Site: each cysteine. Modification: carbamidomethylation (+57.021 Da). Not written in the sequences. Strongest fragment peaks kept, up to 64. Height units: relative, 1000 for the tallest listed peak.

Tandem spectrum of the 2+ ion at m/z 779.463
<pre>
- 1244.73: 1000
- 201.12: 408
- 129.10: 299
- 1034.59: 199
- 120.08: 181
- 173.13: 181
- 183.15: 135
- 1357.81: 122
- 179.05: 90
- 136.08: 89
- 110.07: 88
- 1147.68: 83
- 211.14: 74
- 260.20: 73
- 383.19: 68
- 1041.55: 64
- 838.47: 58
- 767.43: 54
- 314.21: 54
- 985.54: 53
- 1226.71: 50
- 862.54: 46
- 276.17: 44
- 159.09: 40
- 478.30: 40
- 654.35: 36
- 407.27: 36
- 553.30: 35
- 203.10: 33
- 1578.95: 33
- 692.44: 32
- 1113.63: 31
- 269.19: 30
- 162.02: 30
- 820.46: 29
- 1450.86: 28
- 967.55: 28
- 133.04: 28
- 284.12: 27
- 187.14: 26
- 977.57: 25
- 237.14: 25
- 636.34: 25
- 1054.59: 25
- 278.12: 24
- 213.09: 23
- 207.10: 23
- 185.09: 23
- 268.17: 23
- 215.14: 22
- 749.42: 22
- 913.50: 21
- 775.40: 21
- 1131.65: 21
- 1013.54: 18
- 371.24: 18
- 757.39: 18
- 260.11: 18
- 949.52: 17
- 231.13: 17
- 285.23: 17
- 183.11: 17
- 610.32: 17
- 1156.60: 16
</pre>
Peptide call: SLLPLGDGLTLAFKI (confident)
Modifications: none
Theoretical neutral mass: 1556.9178 Da
Explained intensity: 66%
Bond coverage: 11 of 14
Explained peaks: y12 = 1244.73, b2 = 201.12, y10 = 1034.59, imm(F) = 120.08, a2 = 173.13, internal-LP-CO = 183.15, y13 = 1357.81, y11 = 1147.68, internal-LP = 211.14, y2 = 260.20, internal-PLGD = 383.19, b3 = 314.21, y12-H2O = 1226.71, y8 = 862.54, internal-FK = 276.17, y4 = 478.30, y3 = 407.27, internal-PLGDGL = 553.30, y6 = 692.44, b10 = 967.55, internal-LT-CO = 187.14, y9 = 977.57, internal-PLG = 268.17, internal-LT = 215.14, b2-H2O = 183.11

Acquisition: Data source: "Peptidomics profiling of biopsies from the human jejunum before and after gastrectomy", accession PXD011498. Taxonomy: Homo sapiens. Sample details: material: jejunum biopsy tissue; extract: peptides, guanidine HCl homogenate, acetonitrile precipitation, HLB solid phase extraction, reduced and alkylated. The peptides under study were measured in the absence of a protease digestion step. Measurements were performed with Q Exactive as the instrument.